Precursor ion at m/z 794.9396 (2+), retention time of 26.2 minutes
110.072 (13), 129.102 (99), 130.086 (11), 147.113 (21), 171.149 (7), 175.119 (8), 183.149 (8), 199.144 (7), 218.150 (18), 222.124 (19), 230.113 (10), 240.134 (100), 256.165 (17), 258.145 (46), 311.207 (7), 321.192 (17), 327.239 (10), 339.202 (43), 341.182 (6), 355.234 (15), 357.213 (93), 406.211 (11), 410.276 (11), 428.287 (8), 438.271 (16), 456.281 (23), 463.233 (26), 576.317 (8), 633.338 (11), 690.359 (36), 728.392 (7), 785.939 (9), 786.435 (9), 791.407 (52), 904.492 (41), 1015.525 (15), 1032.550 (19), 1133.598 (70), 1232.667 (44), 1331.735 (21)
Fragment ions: 147.11 [y(1)] | 218.15 [y(2)] | 406.21 [y(4)] | 463.23 [y(5)] | 576.32 [y(6)] | 633.34 [y(7)] | 690.36 [y(8)] | 791.41 [y(9)] | 904.49 [y(10)] | 1032.55 [y(11)] | 1133.60 [y(12)] | 1232.67 [y(13)] | 1331.74 [y(14)] | 258.15 [b(2)] | 357.21 [b(3)] | 456.28 [b(4)] | 129.10 [y(1)-H2O] | 130.09 [y(1)-NH3] | 1015.53 [y(11)-NH3] | 240.13 [b(2)-H2O] | 339.20 [b(3)-H2O] | 438.27 [b(4)-H2O] | 428.29 [a(4)] | 785.94 [parent-H2O²⁺] | 171.15 [int(VV-CO)] | 199.14 [int(VV)] | 230.11 [int(TQ)] | 327.24 [int(KVV)] | 786.44 [parent-H2O²⁺+i]
What it could be:
* EKVVTQLTGGLGGMAK [0.99]
Molecular formula: C68H121N19O22S | Precursor mass error: -0.5 ppm | Intensity explained: 87% | Observed mass: 1587.865 Da

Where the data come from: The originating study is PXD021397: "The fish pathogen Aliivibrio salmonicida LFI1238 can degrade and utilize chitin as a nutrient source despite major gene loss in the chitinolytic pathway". The sample material stems from Aliivibrio salmonicida LFI1238. Recorded for this sample: strain: LFI1238; medium: minimal medium with 1% beta-chitin as sole carbon source; time: mid-exponential phase. Proteins were proteolysed with trypsin. Acquisition: HCD on Q Exactive.